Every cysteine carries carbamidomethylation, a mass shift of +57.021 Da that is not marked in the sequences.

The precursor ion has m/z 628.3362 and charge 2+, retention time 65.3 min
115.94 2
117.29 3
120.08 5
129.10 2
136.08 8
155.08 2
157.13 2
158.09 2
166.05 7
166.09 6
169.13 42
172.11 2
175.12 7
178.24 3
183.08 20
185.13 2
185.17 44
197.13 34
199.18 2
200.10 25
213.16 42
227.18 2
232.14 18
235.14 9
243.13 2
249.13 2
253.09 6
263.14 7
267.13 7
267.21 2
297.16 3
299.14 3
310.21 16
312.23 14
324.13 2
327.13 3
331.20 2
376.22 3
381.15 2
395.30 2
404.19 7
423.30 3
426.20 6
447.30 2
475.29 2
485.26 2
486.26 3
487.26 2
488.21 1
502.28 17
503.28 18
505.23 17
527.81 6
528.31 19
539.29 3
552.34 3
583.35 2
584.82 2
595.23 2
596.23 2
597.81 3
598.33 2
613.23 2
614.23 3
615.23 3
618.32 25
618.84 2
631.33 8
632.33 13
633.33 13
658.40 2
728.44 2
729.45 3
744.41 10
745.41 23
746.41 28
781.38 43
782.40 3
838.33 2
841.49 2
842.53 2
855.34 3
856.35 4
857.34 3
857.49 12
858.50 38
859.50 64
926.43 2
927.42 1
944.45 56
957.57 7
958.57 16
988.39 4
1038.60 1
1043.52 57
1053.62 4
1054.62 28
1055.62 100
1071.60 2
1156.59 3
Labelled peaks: y9+ (1043.52); y8+ (944.45); a2+ (185.17); y7+ (781.38); b2+ (213.16); y6+ (618.32); y2+ (232.14); y5+ (505.23); b3+ (312.23); immonium Y (136.08); y1+ (175.12); y4+ (404.19); internal VYY (426.20); internal IVY (376.22); y10+ (1156.59); internal IVYY (539.29); b4+ (475.29); y8-H2O+ (926.43); a4+ (447.30); y1-NH3+ (158.09); y5-NH3+ (488.21); y8-NH3+ (927.42)
Sequences that fit:
1. VIVYYLTGDGR (confident, 99%)
Elemental formula: C58H90N14O17; Theoretical neutral mass: 1254.6608 Da; Error: -2.4 ppm; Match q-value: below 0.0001; Measured neutral mass: 1254.658 Da; Order taken from the database: G8-D9
Looks chimeric with: AQPVLLEPVMR (2+), giving b2+ (200.10); b3+ (297.16); y4+ (502.28); y5+ (631.33); y6+ (744.41); y7+ (857.49); y9+ (1053.62)

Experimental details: This sample is of Moorella thermoacetica ATCC 39073 origin. Sample conditions: strain: ATCC 39073. enzyme=trypsin. Tandem mass spectra were obtained on Orbitrap Fusion Lumos by means of HCD fragmentation.